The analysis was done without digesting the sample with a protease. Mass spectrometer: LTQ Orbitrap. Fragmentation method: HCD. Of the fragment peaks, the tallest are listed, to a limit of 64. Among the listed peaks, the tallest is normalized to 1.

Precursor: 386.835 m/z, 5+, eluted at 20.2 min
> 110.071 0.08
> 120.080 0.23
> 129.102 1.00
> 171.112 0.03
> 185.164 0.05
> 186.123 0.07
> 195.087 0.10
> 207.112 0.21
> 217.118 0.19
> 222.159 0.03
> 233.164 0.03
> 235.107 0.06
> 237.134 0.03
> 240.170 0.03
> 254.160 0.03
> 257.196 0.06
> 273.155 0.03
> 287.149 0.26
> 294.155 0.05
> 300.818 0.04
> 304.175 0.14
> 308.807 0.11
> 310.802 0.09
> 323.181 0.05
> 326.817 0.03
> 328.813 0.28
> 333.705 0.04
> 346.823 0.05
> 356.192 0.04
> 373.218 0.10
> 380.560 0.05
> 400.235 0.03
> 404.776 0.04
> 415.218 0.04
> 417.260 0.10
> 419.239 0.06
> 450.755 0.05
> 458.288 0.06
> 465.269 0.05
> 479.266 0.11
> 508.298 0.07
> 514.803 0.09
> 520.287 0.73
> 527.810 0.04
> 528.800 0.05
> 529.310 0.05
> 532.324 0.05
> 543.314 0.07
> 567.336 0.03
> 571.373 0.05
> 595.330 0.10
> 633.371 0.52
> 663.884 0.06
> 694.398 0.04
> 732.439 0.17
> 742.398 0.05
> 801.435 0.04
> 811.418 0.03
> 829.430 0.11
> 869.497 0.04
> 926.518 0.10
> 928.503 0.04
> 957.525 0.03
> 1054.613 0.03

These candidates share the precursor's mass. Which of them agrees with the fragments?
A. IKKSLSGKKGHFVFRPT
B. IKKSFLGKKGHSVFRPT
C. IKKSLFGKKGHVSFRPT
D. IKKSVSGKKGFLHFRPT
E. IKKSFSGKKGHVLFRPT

It is E, IKKSFSGKKGHVLFRPT.

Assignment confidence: confident, 99%
What each peak is: {"217.12": "y2", "373.22": "y3", "520.29": "y4", "633.37": "y5", "732.44": "y6", "869.50": "y7", "926.52": "y8", "1054.61": "y9", "527.81": "y9^2", "663.88": "y12^2", "400.24": "b11^3", "356.19": "y3-NH3", "273.16": "internal SGK", "294.16": "internal GHV", "323.18": "internal KGH", "417.26": "internal LFR", "110.07": "imm. H", "120.08": "imm. F"}